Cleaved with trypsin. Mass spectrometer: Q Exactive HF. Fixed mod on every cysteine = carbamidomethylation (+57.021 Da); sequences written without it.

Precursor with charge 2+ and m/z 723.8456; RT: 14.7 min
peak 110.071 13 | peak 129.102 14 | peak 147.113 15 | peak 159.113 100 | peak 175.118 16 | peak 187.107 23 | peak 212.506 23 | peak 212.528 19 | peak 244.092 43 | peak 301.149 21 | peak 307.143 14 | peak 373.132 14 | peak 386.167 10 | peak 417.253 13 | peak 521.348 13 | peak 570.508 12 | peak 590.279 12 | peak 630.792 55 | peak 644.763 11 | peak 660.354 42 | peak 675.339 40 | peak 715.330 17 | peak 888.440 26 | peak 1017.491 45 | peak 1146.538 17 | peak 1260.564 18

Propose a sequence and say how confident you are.
* SVNEENVEENRK: 99%

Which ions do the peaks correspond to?
147.113 -> y1; 417.253 -> y3; 675.339 -> y5; 888.440 -> y7; 1017.491 -> y8; 1146.538 -> y9; 1260.564 -> y10; 630.792 -> y10++; 187.107 -> b2; 301.149 -> b3; 129.102 -> y1-H2O; 159.113 -> a2; 715.330 -> prec-NH3++; 244.092 -> internal-NE; 373.132 -> internal-NEE

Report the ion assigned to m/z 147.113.
You are looking at y1 at m/z 147.113, which corresponds to the last residue (K), charge 1+.

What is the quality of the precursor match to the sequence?
m/z calculated: 723.8446. Resulting error: +1.4 ppm.

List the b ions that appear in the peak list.
b2 and b3.